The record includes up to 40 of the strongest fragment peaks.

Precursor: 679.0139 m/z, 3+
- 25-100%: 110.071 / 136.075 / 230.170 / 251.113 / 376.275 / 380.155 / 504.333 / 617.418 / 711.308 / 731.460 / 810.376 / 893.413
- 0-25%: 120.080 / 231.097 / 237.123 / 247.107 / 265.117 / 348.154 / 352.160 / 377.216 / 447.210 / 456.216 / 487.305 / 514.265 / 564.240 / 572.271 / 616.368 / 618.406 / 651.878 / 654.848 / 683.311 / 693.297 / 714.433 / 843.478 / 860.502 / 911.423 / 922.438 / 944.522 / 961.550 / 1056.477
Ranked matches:
#1 [Acetyl]-AHEPSFVTYTENLQK[TMT6plex]: very high
PTMs: acetylation on the N-terminus and a TMT 6/10/11-plex tag on K15
Theoretical neutral mass: 2034.0261 Da
Explained intensity: 87%
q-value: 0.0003
Species: Chaetomium thermophilum
Precursor neutral mass: 2034.020 Da
Peaks accounted for: 110.07 immonium H, 120.08 immonium F, 136.08 immonium Y, 230.17 cleaved tag, 231.10 int. TE, 237.12 int. TY-CO, 247.11 int. TY-H2O, 251.11 b2, 265.12 int. TY, 352.16 a3, 376.28 y1, 380.16 b3, 447.21 b8-H2O^2, 456.22 b8^2, 487.31 y2-NH3, 504.33 y2, 564.24 b5, 617.42 y3, 683.31 a6, 693.30 b6-H2O, 711.31 b6, 714.43 y4-NH3, 731.46 y4, 810.38 b7, 843.48 y5-NH3, 860.50 y5, 893.41 b8-H2O, 911.42 b8, 944.52 y6-NH3, 961.55 y6, 1056.48 b9-H2O

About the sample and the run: The sample was prepared from Thermochaetoides thermophila. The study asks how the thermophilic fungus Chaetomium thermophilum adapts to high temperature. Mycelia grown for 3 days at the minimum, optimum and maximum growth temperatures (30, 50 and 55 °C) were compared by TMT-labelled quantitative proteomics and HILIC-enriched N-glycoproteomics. Sample details: strain: CGMCC 3.17990; material: mycelium; medium: CCM medium; time: 3 days growth; temperature: 30, 50 and 55 °C mixed in one TMT set; fraction: 11. enzyme=trypsin. Instrument: Q Exactive Plus, HCD.